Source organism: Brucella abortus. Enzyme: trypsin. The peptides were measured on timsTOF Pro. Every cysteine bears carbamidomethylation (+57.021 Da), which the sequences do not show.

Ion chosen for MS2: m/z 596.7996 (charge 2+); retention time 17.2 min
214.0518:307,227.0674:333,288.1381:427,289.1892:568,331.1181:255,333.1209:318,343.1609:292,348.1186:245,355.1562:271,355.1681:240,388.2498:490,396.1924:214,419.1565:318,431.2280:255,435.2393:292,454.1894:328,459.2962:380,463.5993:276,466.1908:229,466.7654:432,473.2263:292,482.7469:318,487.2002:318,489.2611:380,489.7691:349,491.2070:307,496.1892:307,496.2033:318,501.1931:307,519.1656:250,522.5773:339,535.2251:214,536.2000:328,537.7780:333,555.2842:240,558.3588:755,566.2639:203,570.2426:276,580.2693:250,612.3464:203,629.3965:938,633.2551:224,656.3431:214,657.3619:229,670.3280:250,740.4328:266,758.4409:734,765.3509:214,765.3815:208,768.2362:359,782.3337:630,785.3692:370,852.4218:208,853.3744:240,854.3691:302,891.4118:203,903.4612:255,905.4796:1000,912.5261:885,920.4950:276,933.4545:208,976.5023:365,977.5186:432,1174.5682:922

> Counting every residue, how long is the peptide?
Peptide length = 12 residues.

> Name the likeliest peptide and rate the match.
- SEAM(ox)EAVAVAAK (99%)

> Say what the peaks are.
905.4796: y9
629.3965: y7
558.3588: y6
758.4409: y8
289.1892: y3
388.2498: y4
459.2962: y5
976.5023: y10
419.1565: internal-AM(ox)EA
740.4328: y8-H2O